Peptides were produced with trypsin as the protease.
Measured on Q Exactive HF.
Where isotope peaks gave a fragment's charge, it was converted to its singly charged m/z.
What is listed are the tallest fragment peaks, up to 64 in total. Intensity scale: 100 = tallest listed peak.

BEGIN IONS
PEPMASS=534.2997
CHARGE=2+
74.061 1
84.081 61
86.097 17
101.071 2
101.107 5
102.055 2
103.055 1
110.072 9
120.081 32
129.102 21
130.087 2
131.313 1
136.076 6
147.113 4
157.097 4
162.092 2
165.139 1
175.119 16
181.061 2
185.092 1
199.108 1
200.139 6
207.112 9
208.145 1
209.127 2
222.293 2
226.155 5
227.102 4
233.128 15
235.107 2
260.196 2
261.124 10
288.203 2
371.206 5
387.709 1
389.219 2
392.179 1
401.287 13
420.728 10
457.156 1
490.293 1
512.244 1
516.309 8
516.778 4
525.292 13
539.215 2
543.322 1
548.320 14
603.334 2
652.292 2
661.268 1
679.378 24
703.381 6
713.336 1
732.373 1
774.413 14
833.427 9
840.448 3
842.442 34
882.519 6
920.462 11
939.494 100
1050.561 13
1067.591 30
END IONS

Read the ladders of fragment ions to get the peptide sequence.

The 2+ precursor ion, m/z 534.2997, has neutral mass 1066.585 Da.

Starting from water plus a proton (19.018), the y series reads from the C-terminus:
y1 175.119: +156.101 = R
y2 288.203: +113.084 = L/I
y3 401.287: +113.084 = L/I
y5 679.378: +278.091 = perhaps D + Y, or F + M, or M + M(+15.99) (order unknown)
y6 842.442: +163.064 = Y
y7 939.494: +97.052 = P
From the last y ion to the intact peptide (MH+): 128.10 = K

Beginning at a proton (1.007), read the b ions from the N-terminus:
b2 226.155: +225.148 = perhaps K + P (order unknown)
b3 389.219: +163.064 = Y

Result: KPY{278.091}LLR, incomplete where a mass is shown. Leu and Ile weigh the same, so both are written L.

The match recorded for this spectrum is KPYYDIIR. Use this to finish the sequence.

278.091 = YD (calculated 278.090)
Its calculated mass is 1066.581 Da, and the precursor gives 1066.585.

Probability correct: 99%
Fragment annotation: 84.081 (imm(K-NH3)) | 86.097 (imm(L/I)) | 101.107 (a1+) | 136.076 (imm(Y)) | 175.119 (y1+) | 208.145 (b2-H2O+) | 209.127 (b2-NH3+) | 226.155 (b2+) | 233.128 (int(PY-CO)) | 261.124 (int(PY)) | 288.203 (y2+) | 371.206 (b3-H2O+) | 389.219 (b3+) | 392.179 (int(YDI)) | 401.287 (y3+) | 525.292 (precursor-H2O++) | 539.215 (int(PYYD)) | 679.378 (y5+) | 842.442 (y6+) | 939.494 (y7+) | 1067.591 (precursor+)